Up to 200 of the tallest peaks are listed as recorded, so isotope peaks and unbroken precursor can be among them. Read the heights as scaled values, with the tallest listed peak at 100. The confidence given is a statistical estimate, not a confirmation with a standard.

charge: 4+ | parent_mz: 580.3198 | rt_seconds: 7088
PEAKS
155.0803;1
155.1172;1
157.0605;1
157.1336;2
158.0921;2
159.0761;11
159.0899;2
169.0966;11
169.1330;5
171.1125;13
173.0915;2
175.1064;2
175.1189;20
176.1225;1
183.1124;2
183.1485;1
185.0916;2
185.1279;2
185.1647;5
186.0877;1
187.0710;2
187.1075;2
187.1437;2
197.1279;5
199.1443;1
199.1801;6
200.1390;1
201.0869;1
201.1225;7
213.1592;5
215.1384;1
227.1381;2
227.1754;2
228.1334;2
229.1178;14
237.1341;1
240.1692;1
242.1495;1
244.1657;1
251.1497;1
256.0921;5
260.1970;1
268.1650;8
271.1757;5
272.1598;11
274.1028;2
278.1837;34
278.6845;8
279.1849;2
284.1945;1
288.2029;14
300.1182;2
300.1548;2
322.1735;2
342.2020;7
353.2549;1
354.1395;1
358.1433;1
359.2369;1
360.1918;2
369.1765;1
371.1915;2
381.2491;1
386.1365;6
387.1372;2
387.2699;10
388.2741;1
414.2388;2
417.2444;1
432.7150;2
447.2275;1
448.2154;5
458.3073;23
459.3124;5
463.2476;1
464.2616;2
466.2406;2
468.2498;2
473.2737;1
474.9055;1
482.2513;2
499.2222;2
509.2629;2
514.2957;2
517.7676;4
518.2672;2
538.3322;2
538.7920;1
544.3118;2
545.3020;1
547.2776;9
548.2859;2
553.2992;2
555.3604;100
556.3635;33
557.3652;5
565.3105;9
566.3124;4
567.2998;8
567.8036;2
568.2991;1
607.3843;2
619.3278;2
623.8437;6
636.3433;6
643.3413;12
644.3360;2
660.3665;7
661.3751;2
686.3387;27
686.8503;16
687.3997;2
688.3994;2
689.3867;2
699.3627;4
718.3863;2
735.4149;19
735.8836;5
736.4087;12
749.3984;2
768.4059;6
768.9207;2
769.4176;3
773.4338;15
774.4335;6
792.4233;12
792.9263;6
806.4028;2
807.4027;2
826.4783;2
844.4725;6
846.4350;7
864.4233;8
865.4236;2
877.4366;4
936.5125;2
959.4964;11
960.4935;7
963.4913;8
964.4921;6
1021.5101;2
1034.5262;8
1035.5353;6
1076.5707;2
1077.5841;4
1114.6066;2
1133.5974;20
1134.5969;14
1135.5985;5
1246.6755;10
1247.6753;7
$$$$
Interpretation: GITNLHVPSDVIIDASMPAVIR
Estimated confidence: firm
Calculated monoisotopic mass: 2317.2464 Da | Precursor error: +1.6 ppm | Explained intensity: 69% | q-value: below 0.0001 | Organism: Ruegeria pomeroyi | Neutral mass: 2317.250 Da | Residues the ladder does not order: G1-I2, N4-H6, P8-D10, S16-M17
Peak assignments: {"175.1189": "y1+", "288.2029": "y2+", "387.2699": "y3+", "458.3073": "y4+", "555.3604": "y5+", "278.1837": "y5++", "773.4338": "y7+", "844.4725": "y8+", "959.4964": "y9+", "792.4233": "y15++", "171.1125": "b2+", "272.1598": "b3+", "636.3433": "b6+", "735.4149": "b7+", "1034.5262": "b10+", "517.7676": "b10++", "1133.5974": "b11+", "567.2998": "b11++", "1246.6755": "b12+", "623.8437": "b12++", "158.0921": "y1-NH3+", "271.1757": "y2-NH3+", "538.3322": "y5-NH3+", "369.1765": "b4-NH3+", "718.3863": "b7-NH3+", "244.1657": "a3+", "159.0761": "int. AS", "169.0966": "int. PA", "169.1330": "int. VP-CO", "185.0916": "int. PS", "185.1647": "int. VI-CO", "187.0710": "int. DA", "187.1437": "int. IT-CO", "197.1279": "int. VP", "199.1801": "int. II-CO", "200.1390": "int. NL-CO", "201.1225": "int. ID-CO", "213.1592": "int. VI", "215.1384": "int. IT", "227.1754": "int. II", "228.1334": "int. NL", "229.1178": "int. ID", "237.1341": "int. HV", "251.1497": "int. LH", "256.0921": "int. DAS-H2O", "268.1650": "int. PAV", "274.1028": "int. DAS", "284.1945": "int. AVI", "300.1182": "int. PSD", "300.1548": "int. IDA", "342.2020": "int. IID", "381.2491": "int. PAVI", "464.2616": "int. NLHV", "466.2406": "int. TNLH", "176.1225": "y1+ isotope", "278.6845": "y5++ isotope", "279.1849": "y5++ 2nd isotope", "388.2741": "y3+ isotope", "459.3124": "y4+ isotope", "518.2672": "b10++ isotope", "556.3635": "y5+ isotope", "557.3652": "y5+ 2nd isotope", "567.8036": "b11++ isotope", "774.4335": "y7+ isotope", "792.9263": "y15++ isotope", "960.4935": "y9+ isotope", "1035.5353": "b10+ isotope", "1134.5969": "b11+ isotope", "1135.5985": "b11+ 2nd isotope", "1247.6753": "b12+ isotope"}

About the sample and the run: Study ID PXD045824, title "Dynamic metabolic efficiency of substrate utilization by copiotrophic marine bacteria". The study covers Alteromonas macleodii and Ruegeria pomeroyi DSS-3. Conditions of this sample: strain: DSS-3; material: cells; medium: acetate. The digestion used trypsin. The instrument in this experiment was Orbitrap Fusion.